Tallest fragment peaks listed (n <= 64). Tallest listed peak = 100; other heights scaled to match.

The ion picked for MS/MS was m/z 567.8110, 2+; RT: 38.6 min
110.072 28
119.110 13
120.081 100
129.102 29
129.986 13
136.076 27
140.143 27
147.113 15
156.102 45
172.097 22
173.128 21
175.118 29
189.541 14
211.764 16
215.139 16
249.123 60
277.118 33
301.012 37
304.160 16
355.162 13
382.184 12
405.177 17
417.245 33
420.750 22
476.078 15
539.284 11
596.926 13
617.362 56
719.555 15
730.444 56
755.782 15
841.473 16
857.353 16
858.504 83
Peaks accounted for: {"y1+ +R": 175.12, "y2+ +E": 304.16, "y3+ +I": 417.25, "y4+ +K(+72.02)": 617.36, "y5+ +L": 730.44, "y6+ +Q": 858.50, "b2+ +FE": 277.12, "b3+ +Q": 405.18, "y6-NH3+": 841.47, "y6-H2O++": 420.75, "a2+": 249.12, "imm. F": 120.08}
Sequences that fit:
- FEQLK(+72.02)IER (strong)
Precursor error: -0.6 ppm | Matched intensity: 55% | Bond coverage: 6 of 7 | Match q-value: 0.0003 | Observed mass: 1133.607 Da | Order taken from the database: F1-E2

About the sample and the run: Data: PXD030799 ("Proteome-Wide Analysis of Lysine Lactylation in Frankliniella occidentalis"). Sample source (organism): Frankliniella sp. BIOUG14947-G11. Survey of lysine lactylation across the proteome of the western flower thrips, a vector of plant viruses. Whole thrips proteins were digested and lactylated peptides were enriched with an anti-lactyllysine antibody; there are no experimental groups. Conditions of this sample: material: whole insect; extract: anti-lactyllysine immunoaffinity enrichment. Enzyme used for proteolysis: trypsin. Spectra were acquired by HCD fragmentation; the instrument was Q Exactive HF.